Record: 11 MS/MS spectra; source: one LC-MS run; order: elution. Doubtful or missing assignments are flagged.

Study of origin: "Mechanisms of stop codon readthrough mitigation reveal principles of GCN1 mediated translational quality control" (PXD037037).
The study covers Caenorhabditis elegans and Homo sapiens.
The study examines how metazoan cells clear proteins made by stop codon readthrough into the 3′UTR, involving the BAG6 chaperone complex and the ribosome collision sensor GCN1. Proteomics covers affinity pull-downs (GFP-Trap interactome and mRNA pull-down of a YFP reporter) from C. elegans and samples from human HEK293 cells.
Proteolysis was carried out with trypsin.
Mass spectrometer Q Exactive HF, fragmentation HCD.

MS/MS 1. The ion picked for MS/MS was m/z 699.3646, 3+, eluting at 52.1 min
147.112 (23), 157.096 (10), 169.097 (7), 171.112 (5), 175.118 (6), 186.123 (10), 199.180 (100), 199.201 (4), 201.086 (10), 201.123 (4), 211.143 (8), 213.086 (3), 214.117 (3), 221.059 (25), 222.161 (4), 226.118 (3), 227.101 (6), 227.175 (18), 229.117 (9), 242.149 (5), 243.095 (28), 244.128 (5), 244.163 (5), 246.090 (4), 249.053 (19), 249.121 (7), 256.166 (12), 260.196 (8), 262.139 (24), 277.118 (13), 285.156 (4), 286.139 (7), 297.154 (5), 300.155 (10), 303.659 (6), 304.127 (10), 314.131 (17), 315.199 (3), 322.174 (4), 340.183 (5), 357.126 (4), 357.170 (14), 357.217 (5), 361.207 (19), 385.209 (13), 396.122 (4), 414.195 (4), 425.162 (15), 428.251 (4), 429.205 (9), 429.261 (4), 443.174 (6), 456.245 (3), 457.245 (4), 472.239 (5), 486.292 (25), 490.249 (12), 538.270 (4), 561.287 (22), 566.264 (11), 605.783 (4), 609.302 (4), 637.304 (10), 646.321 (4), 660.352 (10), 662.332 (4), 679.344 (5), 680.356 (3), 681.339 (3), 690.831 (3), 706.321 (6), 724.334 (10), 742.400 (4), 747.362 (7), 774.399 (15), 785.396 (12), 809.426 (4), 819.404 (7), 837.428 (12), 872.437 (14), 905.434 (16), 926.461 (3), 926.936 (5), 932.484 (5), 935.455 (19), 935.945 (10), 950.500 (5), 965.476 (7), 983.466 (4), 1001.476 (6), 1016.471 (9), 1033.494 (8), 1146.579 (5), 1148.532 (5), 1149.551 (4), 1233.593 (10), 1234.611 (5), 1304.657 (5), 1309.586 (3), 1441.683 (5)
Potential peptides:
1. IIGAK(+57.02)DHASIQMNVAEVDK (prob. 0.60)
2. IIGAKDH(+57.02)ASIQMNVAEVDK (prob. 0.10)
Localization is not certain.
Annotation (top candidate): y1 147.11, y2 262.14, y3 361.21, y4 490.25, y5 561.29, y6 660.35, y7 774.40, y8 905.43, y9 1033.49, y10 1146.58, y12 1304.66, y17++ 935.46, b2 227.18, b9 950.50, y2-H2O 244.13, y4-H2O 472.24, y9-NH3 1016.47, y17-NH3++ 926.94, b9-H2O 932.48, a2 199.18, internal-IGA 242.15, internal-NVA 285.16, internal-VAE 300.16, internal-NVAE 414.20, internal-GAK(+57.02)D 429.21

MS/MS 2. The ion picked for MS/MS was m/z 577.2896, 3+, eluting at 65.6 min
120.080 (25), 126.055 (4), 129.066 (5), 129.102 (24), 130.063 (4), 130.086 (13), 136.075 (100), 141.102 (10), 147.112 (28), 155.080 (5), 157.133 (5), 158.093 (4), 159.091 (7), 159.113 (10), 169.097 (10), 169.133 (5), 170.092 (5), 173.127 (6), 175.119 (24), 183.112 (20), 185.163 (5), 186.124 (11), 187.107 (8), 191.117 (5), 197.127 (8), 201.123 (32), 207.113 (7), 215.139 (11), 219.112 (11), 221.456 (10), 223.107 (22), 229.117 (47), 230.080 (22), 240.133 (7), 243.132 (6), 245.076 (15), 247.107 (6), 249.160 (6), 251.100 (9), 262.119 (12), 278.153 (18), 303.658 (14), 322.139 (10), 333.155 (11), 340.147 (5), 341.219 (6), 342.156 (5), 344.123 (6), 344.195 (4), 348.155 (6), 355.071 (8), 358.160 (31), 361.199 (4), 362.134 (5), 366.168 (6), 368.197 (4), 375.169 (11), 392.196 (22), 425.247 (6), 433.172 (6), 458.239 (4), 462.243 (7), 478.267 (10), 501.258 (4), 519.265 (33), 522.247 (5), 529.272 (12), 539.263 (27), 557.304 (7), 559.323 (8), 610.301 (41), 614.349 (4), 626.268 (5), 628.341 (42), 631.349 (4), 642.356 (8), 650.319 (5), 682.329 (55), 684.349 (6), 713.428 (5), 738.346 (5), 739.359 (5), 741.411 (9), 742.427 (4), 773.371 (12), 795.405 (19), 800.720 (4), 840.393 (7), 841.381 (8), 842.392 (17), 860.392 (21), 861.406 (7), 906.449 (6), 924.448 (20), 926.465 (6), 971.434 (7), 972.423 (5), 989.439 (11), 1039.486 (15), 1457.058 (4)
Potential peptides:
1. VSAK(+57.02)NALESYAFNMK (prob. 0.70)
Annotation: y1 147.11, y2 278.15, y3 392.20, y4 539.26, y5 610.30, y6 773.37, y7 860.39, y8 989.44, b2 187.11, b5 557.30, b6 628.34, y1-H2O 129.10, y1-NH3 130.09, y3-NH3 375.17, y7-H2O 842.39, y8-H2O 971.43, b2-H2O 169.10, b3-H2O 240.13, b4-H2O 425.25, a2 159.11, internal-SYA 322.14, internal-AFN 333.16, internal-SAK(+57.02) 344.20, immonium F 120.08, immonium Y 136.08

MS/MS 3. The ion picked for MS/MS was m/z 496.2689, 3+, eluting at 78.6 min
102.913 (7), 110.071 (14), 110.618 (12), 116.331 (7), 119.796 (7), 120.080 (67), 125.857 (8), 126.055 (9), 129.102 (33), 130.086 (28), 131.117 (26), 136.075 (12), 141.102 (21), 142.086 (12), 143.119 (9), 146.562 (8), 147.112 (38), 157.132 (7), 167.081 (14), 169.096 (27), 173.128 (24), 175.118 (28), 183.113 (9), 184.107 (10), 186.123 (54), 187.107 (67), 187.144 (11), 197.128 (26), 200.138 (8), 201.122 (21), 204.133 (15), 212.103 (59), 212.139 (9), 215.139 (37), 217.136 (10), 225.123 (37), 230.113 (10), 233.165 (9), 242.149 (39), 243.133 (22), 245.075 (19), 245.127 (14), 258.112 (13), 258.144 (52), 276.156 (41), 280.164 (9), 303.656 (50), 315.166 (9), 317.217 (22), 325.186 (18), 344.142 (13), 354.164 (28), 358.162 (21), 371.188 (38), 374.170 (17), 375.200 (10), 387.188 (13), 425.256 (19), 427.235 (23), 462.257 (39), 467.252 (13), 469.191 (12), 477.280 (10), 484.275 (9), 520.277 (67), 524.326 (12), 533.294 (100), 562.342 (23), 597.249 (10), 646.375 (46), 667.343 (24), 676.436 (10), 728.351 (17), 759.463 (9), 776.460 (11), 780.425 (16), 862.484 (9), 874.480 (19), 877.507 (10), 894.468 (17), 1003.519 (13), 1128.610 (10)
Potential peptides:
1. IQELEDLLAK(+58.01)EK (prob. 0.75)
Annotation: y1 147.11, y2 276.16, y3 462.26, y4 533.29, y5 646.38, y6 759.46, y7 874.48, y8 1003.52, b2 242.15, b3 371.19, b4 484.28, b6 728.35, y1-H2O 129.10, y1-NH3 130.09, y2-H2O 258.14, b2-NH3 225.12, b3-NH3 354.16, b4-NH3 467.25, internal-LED 358.16, internal-AK(+58.01)E 387.19

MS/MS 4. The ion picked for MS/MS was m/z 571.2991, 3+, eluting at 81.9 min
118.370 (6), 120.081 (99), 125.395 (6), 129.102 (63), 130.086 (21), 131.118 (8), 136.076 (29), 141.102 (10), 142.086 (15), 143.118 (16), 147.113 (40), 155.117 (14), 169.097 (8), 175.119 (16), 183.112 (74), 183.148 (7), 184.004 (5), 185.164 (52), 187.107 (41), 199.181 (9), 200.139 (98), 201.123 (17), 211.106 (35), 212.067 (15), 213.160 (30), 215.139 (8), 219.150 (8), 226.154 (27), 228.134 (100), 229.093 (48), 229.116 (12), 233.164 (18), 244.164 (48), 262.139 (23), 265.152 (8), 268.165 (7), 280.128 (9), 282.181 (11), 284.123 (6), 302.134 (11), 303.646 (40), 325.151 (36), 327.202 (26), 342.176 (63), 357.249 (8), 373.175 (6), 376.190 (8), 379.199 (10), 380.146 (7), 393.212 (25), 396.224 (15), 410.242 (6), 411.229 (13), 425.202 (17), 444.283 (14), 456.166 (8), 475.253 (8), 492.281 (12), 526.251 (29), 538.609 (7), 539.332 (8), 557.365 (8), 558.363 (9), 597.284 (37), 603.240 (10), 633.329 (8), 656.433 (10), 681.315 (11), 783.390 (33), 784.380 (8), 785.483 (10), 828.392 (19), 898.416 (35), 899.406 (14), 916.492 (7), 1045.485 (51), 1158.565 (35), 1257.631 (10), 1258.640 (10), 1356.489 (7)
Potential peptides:
1. LNNLVLFDK(+58.01)ATYDK (prob. 0.75)
Annotation: y1 147.11, y2 262.14, y3 425.20, y4 526.25, y5 597.28, y6 783.39, y7 898.42, y8 1045.49, y9 1158.57, y10 1257.63, b2 228.13, b3 342.18, y1-H2O 129.10, y1-NH3 130.09, b2-NH3 211.11, b3-NH3 325.15, a2 200.14, internal-LV-CO 185.16, internal-LV 213.16, internal-NN 229.09, internal-DK(+58.01) 302.13, internal-NLV 327.20, internal-TYD 380.15, internal-VLFD 475.25, immonium F 120.08, immonium Y 136.08, y10 isotope 1258.64

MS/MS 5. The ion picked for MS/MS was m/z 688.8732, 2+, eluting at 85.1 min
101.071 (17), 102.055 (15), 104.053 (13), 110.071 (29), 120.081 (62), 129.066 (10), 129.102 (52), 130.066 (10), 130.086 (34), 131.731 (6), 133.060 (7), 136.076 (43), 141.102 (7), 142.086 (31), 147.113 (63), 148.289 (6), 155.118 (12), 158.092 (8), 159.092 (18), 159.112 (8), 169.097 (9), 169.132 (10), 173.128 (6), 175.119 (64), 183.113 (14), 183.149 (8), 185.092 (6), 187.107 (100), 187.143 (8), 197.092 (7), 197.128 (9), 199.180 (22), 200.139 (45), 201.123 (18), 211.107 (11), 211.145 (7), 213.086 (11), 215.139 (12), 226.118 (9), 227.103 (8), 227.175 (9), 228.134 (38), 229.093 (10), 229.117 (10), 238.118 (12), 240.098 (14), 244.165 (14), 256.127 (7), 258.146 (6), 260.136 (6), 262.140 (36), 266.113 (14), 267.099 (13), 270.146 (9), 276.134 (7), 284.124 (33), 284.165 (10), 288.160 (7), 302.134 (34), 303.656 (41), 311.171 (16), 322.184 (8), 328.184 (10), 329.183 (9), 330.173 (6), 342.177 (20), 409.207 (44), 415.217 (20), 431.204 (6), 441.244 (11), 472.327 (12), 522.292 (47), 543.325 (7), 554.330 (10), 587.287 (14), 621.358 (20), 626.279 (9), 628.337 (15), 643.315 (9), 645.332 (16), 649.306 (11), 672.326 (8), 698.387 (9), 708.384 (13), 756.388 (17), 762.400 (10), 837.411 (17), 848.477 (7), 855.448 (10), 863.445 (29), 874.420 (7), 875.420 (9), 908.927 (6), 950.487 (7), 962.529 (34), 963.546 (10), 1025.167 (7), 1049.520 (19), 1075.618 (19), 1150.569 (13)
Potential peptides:
1. DK(+58.01)LNNLVLFDK (prob. 0.75)
Annotation: y1 147.11, y2 262.14, y3 409.21, y4 522.29, y5 621.36, y7 848.48, y8 962.53, y9 1075.62, b2 302.13, b3 415.22, b6 756.39, b7 855.45, y1-H2O 129.10, y1-NH3 130.09, b2-H2O 284.12, b5-NH3 626.28, internal-LNN 342.18, internal-NNLV 441.24, immonium F 120.08

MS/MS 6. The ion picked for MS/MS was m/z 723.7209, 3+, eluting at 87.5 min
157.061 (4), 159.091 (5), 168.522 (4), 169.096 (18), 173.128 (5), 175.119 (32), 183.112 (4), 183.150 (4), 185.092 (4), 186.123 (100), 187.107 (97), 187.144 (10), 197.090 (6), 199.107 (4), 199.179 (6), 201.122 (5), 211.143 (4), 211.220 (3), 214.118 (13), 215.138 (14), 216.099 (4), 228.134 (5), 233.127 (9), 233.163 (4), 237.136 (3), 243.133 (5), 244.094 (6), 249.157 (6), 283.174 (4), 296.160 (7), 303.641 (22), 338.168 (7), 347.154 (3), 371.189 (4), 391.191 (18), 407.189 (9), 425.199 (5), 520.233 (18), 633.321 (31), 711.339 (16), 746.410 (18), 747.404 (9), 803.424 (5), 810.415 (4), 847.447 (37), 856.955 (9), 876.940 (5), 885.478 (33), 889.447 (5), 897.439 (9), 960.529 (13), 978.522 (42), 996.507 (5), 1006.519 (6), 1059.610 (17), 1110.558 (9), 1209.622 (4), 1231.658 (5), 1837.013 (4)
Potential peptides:
1. NVK(+58.01)GPVREGDVLTLLESER (prob. 0.75)
Annotation: y1 175.12, y3 391.19, y4 520.23, y5 633.32, y6 746.41, y7 847.45, y8 960.53, y9 1059.61, y11 1231.66, y15++ 856.96, y16++ 885.48, y17++ 978.52, b2 214.12, b10 1110.56, b11 1209.62, b2-NH3 197.09, a2 186.12, internal-LT-CO 187.14, internal-LT 215.14, internal-LE 243.13

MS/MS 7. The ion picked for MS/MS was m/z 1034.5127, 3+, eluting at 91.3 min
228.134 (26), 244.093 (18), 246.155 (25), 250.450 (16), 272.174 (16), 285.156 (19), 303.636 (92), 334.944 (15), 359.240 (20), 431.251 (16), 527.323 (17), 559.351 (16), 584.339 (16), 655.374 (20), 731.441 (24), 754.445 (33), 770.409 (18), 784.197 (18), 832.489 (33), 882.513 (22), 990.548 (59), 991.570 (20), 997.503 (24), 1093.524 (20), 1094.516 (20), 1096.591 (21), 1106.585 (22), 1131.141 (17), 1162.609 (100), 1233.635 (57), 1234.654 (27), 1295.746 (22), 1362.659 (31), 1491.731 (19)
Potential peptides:
1. NIGAK(+58.01)LVQDVANNTNEEAGDGTTTATVLAR (prob. 0.70)
Annotation: y2 246.16, y3 359.24, y5 559.35, y7 731.44, y8 832.49, y10 990.55, y12 1162.61, y13 1233.64, y14 1362.66, y15 1491.73, b2 228.13, b3 285.16, b6 655.37, b7 754.45, b8 882.51, b10 1096.59, internal-QD 244.09

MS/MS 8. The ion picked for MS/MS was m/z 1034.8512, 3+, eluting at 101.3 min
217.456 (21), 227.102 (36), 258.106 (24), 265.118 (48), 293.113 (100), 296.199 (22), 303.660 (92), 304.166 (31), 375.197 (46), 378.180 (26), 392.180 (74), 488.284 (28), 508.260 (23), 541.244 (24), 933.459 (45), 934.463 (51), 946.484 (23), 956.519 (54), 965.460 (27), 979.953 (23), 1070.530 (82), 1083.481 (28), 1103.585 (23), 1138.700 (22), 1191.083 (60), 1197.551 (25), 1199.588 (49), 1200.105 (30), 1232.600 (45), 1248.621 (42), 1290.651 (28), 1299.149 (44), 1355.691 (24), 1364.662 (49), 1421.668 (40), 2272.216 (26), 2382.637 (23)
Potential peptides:
1. YEVLTVQEPPRIEDAEEFPNLAVASER selected as M+1 (prob. 0.90)
PTMs: none | Share of listed intensity explained: 38% | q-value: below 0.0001 | Protein match: Selenocysteine insertion sequence-binding protein 2 (SECISBP2, Q96T21) | Stretches of unproven order: Y1-E2, V6-E8, P9-E17, P19-S25, E26-R27
Annotation: y2 304.17, y9 956.52, y10 1103.59, y19++ 1070.53, y22++ 1248.62, y23++ 1299.15, y24++ 1355.69, b2 293.11, b3 392.18, y23-NH3++ 1290.65, a2 265.12

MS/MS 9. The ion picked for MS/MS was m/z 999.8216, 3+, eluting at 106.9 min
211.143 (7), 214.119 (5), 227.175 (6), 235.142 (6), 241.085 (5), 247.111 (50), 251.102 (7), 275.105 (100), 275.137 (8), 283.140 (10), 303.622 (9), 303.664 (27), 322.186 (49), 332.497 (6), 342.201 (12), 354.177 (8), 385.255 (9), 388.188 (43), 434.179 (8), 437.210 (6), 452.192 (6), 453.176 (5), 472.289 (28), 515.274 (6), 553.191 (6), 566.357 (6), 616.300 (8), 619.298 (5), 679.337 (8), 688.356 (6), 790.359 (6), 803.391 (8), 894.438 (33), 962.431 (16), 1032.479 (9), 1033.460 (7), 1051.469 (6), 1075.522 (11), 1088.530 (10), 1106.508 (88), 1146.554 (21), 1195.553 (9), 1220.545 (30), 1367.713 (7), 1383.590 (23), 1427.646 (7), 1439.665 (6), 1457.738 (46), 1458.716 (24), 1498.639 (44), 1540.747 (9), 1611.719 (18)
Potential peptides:
1. ADHQPLTEASYVN(+0.98)LPTIALC(+57.02)NTDSPLR (prob. 0.45)
2. ADHQ(+0.98)PLTEASYVNLPTIALC(+57.02)NTDSPLR (prob. 0.35)
Localization is not certain.
Annotation (top candidate): y3 385.26, y4 472.29, y6 688.36, y8 962.43, y9 1075.52, y10 1146.55, y13 1457.74, b4 452.19, b13 1427.65, b14 1540.75, b4-H2O 434.18, b10-H2O 1032.48, b10-NH3 1033.46, b11-H2O 1195.55

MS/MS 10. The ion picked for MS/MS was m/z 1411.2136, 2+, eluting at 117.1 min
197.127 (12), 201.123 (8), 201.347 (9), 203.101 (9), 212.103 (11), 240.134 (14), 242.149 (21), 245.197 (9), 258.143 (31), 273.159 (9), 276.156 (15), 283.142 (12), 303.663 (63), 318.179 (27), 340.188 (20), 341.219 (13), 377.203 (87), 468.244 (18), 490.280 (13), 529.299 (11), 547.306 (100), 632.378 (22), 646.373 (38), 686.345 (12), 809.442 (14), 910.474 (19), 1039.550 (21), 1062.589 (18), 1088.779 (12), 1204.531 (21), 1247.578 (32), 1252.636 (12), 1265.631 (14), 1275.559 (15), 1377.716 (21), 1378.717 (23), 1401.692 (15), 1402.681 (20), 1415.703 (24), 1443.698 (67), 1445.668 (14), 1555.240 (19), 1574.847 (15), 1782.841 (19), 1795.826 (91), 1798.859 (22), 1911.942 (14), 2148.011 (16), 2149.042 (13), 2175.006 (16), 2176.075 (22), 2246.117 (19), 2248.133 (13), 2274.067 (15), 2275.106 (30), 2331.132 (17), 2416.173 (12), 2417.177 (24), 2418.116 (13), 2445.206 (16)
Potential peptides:
1. GLFYFDNSFRPVPLEQ(+0.98)TYVGITEK (prob. 0.75)
2. GLFYFDNSFRPVPLEQTYVGITEK selected as M+1 (prob. 0.15)
A deamidated peptide is hard to tell from a heavier isotope of the unmodified one.
Protein match: U5 small nuclear ribonucleoprotein 200 kDa helicase (SNRNP200, O75643)
Annotation (top candidate): y2 276.16, y3 377.20, y4 490.28, y5 547.31, y6 646.37, y7 809.44, y8 910.47, y9 1039.55, y12 1378.72, y14 1574.85, y21++ 1252.64, b3 318.18, b10 1247.58, b12 1443.70, b16 1911.94, b18 2176.08, b19 2275.11, b21 2445.21, y2-H2O 258.14, y5-H2O 529.30, a12 1415.70, p-NH3++ 1402.68, internal-PV 197.13, internal-PLE 340.19

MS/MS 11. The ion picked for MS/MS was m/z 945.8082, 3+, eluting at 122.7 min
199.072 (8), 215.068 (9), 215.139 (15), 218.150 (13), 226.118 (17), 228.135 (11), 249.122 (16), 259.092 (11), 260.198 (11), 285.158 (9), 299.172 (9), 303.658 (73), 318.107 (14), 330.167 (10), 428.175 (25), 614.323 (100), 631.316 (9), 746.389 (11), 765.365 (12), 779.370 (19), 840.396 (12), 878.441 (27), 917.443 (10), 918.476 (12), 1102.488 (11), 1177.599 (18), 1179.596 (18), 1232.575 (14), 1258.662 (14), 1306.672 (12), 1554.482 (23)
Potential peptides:
1. FEPTVFR(+0.98)DTLVQGLNEAGDDLEAVAK (prob. 0.20)
2. FEPTVFRDTLVQGLNEAGDDLEAVAK selected as M+1 (prob. 0.05)
3. FEPTVFRDTLVQGLN(+0.98)EAGDDLEAVAK (prob. 0.05)
Annotation (top candidate): y2 218.15, y9 917.44, y15++ 765.37, b7 878.44, b11 1306.67, b13++ 746.39, a2 249.12